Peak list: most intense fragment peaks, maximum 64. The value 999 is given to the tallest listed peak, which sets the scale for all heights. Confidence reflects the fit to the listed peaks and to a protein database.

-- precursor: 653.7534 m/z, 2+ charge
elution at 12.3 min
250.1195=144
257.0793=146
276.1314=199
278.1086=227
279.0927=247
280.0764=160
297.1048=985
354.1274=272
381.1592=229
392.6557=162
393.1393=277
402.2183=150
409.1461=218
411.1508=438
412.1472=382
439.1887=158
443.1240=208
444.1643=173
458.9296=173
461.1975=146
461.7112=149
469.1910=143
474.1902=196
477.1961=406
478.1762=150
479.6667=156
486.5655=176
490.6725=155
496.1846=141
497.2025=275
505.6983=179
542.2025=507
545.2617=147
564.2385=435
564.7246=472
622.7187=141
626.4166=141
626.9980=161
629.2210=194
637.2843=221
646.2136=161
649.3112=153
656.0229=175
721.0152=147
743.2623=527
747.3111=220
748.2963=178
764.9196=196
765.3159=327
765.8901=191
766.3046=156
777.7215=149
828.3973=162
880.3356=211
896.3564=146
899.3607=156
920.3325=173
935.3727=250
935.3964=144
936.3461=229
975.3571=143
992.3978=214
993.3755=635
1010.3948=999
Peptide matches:
- AGYSGQNSMGGYD (prob. 99%)
Modifications: none; Calculated monoisotopic mass: 1305.4932 Da; Precursor error: -0.7 ppm; Protein's organism: Mus musculus
Marked peaks: y2 = 297.1048 | y3 = 354.1274 | y4 = 411.1508 | y6 = 629.2210 | y7 = 743.2623 | b6 = 564.2385 | b8 = 765.3159 | b9 = 896.3564 | b11 = 1010.3948 | y2-18 = 279.0927 | y4-18 = 393.1393 | b10-17 = 936.3461 | b11-17 = 993.3755

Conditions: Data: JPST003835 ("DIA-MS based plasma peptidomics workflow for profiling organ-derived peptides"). This one is from Mus musculus. Sample details: material: kidney; extract: endogenous peptide extract. The peptides under study were measured in the absence of a protease digestion step. The experiment used timsTOF HT as its mass spectrometer.